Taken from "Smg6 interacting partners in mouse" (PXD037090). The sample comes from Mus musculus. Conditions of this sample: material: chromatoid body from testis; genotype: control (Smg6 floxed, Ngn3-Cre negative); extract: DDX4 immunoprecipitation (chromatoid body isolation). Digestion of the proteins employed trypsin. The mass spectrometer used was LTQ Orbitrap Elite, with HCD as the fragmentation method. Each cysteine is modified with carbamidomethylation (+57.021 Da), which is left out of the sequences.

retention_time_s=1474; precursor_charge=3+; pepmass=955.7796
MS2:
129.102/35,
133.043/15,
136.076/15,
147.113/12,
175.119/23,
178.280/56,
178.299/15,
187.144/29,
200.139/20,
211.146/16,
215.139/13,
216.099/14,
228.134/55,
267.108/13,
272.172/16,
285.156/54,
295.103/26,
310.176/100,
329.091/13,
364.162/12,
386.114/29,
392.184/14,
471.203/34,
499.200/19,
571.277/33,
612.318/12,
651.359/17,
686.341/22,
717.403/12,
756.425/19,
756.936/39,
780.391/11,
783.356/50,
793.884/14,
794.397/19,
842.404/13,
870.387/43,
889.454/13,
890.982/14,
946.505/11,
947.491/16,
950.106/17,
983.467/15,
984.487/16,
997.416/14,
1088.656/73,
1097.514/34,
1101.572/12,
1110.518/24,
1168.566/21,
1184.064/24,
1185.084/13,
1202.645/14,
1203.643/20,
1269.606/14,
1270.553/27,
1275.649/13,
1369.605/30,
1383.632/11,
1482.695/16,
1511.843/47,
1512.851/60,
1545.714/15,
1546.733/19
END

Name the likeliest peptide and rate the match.
(-17.03)-QGCGIPTHYICVLNTANLSPDHMQR, probability 99%

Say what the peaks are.
m/z 133.043: immonium C(cam)
m/z 136.076: immonium Y
m/z 175.119: y1
m/z 329.091: b3
m/z 386.114: b4
m/z 392.184: y6^2
m/z 471.203: a5
m/z 499.200: b5
m/z 571.277: y4
m/z 612.318: internal PTHYI
m/z 783.356: y6
m/z 870.387: y7
m/z 950.106: parent-NH3^3
m/z 983.467: y8
m/z 997.416: b9
m/z 1097.514: y9
m/z 1110.518: b10
m/z 1168.566: y10
m/z 1184.064: y20^2
m/z 1269.606: y11
m/z 1270.553: b11
m/z 1369.605: b12
m/z 1383.632: y12
m/z 1482.695: b13

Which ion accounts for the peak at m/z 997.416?
You are looking at b9 at m/z 997.416, which corresponds to the first 9 residues (QGCGIPTHY), charge 1+.

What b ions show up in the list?
b3, b4, b5, b9, b10, b11, b12 and b13.